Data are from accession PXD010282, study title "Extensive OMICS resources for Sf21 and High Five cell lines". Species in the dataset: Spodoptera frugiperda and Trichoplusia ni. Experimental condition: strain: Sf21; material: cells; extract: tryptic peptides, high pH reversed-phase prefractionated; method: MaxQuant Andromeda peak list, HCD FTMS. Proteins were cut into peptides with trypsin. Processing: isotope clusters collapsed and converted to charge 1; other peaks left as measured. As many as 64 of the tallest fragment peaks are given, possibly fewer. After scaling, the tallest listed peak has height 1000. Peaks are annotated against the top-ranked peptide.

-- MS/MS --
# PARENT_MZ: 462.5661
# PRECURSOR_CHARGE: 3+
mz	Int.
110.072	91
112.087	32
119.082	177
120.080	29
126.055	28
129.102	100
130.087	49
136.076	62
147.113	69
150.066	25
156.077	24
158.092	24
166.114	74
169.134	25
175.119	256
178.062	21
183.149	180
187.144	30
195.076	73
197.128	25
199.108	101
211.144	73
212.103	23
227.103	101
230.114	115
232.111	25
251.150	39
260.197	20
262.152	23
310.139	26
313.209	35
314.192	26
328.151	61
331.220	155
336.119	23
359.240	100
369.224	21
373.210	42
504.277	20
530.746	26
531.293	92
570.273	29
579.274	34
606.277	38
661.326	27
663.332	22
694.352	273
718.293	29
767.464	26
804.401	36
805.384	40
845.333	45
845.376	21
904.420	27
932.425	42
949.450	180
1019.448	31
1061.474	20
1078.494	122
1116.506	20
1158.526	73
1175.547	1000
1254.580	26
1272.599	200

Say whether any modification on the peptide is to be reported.
Yes. Modification entry: carbamidomethylation on C8.

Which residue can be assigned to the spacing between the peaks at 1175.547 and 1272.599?
The residue mass of proline (P) is 97.053, which matches the gap of 97.052.

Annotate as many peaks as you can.
imm. R-NH3 (112.087); y_1-NH3+ (158.092); y_2++ (166.114); y_1+ (175.119); a_2+ (183.149); int PE-CO (199.108); b_2+ (211.144); int PE (227.103); int PET-H2O (310.139); y_2-H2O+ (313.209); y_2-NH3+ (314.192); int PET (328.151); y_2+ (331.220); y_8-H2O++ (530.746); int PETLE (570.273); y_9-H2O++ (579.274); y_4+ (606.277); y_5-NH3+ (718.293); y_7-NH3+ (932.425); y_7+ (949.450); y_8-NH3+ (1061.474); y_8+ (1078.494); y_9-NH3+ (1158.526); y_9+ (1175.547); y_10-H2O+ (1254.580); y_10+ (1272.599)

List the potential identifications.
LPPETLEC(cam)DRR
ID confidence: 99%

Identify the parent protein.
Translocation protein SEC63 homolog (LOC118281641, A0A9R0ESW4, Spodoptera frugiperda), residues 316 to 326; it is shared, with other genes numbering 2.

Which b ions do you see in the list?
b2.